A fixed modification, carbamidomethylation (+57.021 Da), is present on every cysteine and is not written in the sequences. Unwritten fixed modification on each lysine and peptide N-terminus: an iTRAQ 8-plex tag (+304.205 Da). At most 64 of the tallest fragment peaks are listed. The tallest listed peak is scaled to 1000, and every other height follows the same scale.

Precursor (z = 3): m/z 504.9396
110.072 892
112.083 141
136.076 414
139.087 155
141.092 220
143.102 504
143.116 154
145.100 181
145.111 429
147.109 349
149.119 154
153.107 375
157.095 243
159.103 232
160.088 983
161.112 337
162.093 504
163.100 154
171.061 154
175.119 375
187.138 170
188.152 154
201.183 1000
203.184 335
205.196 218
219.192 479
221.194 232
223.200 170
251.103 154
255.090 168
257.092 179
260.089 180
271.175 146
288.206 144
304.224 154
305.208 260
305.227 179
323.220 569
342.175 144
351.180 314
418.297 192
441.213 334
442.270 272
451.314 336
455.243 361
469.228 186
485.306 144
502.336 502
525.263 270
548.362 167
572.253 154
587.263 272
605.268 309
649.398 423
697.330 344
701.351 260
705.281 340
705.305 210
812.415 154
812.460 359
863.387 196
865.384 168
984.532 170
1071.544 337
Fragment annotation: 175.12 is y1, 288.21 is y2, 502.34 is y4, 649.40 is y5, 812.46 is y6, 984.53 is y8, 1071.54 is y9, 442.27 is b1, 701.35 is b4, 351.18 is b4^2, 271.18 is y2-NH3, 485.31 is y4-NH3, 455.24 is y7-H2O^2, 342.18 is b4-H2O^2, 260.09 is internal SGD, 110.07 is immonium H, 136.08 is immonium Y
First choice: HSGDYFTLLR
Estimated confidence: 99%
Elemental formula: C62[13C]7H105N18[15N]O19
Theoretical neutral mass: 1511.8039 Da
Error: -4.6 ppm
Explained intensity: 29%
Backbone bonds with an ion: 7 of 9
Taxon: Mus musculus
Observed mass: 1511.797 Da
Order not fixed by the main ion series: G3-D4, T7-L8

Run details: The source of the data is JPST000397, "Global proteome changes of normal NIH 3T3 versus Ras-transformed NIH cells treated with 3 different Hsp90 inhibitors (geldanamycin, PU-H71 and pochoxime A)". The sample comes from Mus musculus. Recorded for this sample: material: cultured fibroblast cells; time: 24 h treatment; medium: DMEM with 10% fetal bovine serum; mixed in run: normal NIH-3T3 and Ras-transformed NIH-3T3 cells treated with vehicle (DMSO), geldanamycin, PU-H71 or pochoxime A. Peptides were produced with trypsin as the protease. Instrument used: TripleTOF 5600.